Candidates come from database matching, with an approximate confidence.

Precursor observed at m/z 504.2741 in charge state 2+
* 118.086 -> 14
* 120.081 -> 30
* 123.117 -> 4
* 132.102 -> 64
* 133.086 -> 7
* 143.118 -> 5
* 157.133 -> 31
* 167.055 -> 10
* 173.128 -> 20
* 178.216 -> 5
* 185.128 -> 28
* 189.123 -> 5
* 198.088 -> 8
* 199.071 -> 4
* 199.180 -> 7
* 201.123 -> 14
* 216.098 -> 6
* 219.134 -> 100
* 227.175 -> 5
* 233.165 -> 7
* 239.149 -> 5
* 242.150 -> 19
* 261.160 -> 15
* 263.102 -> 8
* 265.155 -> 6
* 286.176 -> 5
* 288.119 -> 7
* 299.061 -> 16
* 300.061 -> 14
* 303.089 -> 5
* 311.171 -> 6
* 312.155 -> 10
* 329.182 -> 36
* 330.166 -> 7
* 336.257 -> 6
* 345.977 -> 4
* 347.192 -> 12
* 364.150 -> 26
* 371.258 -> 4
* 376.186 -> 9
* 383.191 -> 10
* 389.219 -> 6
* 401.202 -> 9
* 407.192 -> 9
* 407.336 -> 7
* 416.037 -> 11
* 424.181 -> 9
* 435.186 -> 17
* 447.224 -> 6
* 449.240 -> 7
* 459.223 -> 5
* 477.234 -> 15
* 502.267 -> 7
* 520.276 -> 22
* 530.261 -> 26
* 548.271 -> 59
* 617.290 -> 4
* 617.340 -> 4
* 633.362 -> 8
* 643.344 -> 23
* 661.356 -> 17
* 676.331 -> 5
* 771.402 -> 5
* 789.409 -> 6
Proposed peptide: LATDFIQSL
Certainty: very high
Modifications: none | Calculated monoisotopic mass: 1006.5335 Da | Mass error: +0.1 ppm | Intensity explained: 73% | Protein: Serine/threonine-protein kinase 17B (STK17B, O94768) | Order not fixed by the main ion series: L1-A2
Annotated peaks:
* 118.086 -> 14 = n/a
* 120.081 -> 30 = immonium F
* 123.117 -> 4 = n/a
* 132.102 -> 64 = y1
* 133.086 -> 7 = n/a
* 143.118 -> 5 = n/a
* 157.133 -> 31 = a2
* 167.055 -> 10 = n/a
* 173.128 -> 20 = n/a
* 178.216 -> 5 = n/a
* 185.128 -> 28 = b2
* 189.123 -> 5 = n/a
* 198.088 -> 8 = int QS-H2O
* 199.071 -> 4 = n/a
* 199.180 -> 7 = n/a
* 201.123 -> 14 = y2-H2O
* 216.098 -> 6 = int QS
* 219.134 -> 100 = y2
* 227.175 -> 5 = n/a
* 233.165 -> 7 = int FI-CO
* 239.149 -> 5 = n/a
* 242.150 -> 19 = int IQ
* 261.160 -> 15 = int FI
* 263.102 -> 8 = int DF
* 265.155 -> 6 = n/a
* 286.176 -> 5 = b3
* 288.119 -> 7 = int ATD
* 299.061 -> 16 = n/a
* 300.061 -> 14 = n/a
* 303.089 -> 5 = n/a
* 311.171 -> 6 = n/a
* 312.155 -> 10 = n/a
* 329.182 -> 36 = y3-H2O
* 330.166 -> 7 = y3-NH3
* 336.257 -> 6 = n/a
* 345.977 -> 4 = n/a
* 347.192 -> 12 = y3
* 364.150 -> 26 = int TDF
* 371.258 -> 4 = n/a
* 376.186 -> 9 = int DFI
* 383.191 -> 10 = b4-H2O
* 389.219 -> 6 = int FIQ
* 401.202 -> 9 = b4
* 407.192 -> 9 = n/a
* 407.336 -> 7 = n/a
* 416.037 -> 11 = n/a
* 424.181 -> 9 = n/a
* 435.186 -> 17 = int ATDF
* 447.224 -> 6 = n/a
* 449.240 -> 7 = n/a
* 459.223 -> 5 = n/a
* 477.234 -> 15 = int TDFI
* 502.267 -> 7 = n/a
* 520.276 -> 22 = a5
* 530.261 -> 26 = b5-H2O
* 548.271 -> 59 = b5
* 617.290 -> 4 = n/a
* 617.340 -> 4 = n/a
* 633.362 -> 8 = a6
* 643.344 -> 23 = b6-H2O
* 661.356 -> 17 = b6
* 676.331 -> 5 = n/a
* 771.402 -> 5 = b7-H2O
* 789.409 -> 6 = b7

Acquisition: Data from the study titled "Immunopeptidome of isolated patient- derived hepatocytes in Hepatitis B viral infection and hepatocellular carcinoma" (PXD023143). The sample was sourced from Homo sapiens. These are peptides measured without any protease digest. Spectra were acquired by HCD fragmentation; the instrument was Orbitrap Fusion Lumos.